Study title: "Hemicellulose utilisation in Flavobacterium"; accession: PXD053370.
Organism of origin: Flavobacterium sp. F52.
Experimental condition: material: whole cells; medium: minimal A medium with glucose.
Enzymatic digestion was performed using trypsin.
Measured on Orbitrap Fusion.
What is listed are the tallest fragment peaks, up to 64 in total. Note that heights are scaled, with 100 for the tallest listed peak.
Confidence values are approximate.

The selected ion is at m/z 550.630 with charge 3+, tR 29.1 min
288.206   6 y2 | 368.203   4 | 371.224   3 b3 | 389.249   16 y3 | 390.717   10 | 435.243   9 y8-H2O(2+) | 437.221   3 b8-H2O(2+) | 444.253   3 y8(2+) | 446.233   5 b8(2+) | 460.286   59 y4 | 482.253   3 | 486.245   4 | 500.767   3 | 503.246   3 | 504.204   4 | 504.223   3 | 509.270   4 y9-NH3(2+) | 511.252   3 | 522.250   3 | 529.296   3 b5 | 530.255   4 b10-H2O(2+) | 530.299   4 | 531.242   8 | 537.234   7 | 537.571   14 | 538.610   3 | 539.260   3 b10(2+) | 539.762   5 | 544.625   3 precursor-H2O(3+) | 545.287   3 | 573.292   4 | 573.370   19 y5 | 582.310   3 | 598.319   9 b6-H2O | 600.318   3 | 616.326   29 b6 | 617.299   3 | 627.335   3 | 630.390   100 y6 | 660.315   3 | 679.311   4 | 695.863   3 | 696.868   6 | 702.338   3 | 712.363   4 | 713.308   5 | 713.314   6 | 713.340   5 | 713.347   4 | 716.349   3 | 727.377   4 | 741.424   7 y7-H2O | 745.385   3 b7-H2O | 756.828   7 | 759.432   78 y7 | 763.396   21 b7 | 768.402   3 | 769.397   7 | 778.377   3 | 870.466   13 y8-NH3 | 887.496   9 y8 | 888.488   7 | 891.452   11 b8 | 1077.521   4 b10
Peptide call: IKESASFQEGLATLR
Assignment confidence: 0.99
Mods: none
Monoisotopic mass: 1648.8784 Da
Order not fixed by the main ion series: I1-E3, S4-A5, L14-R15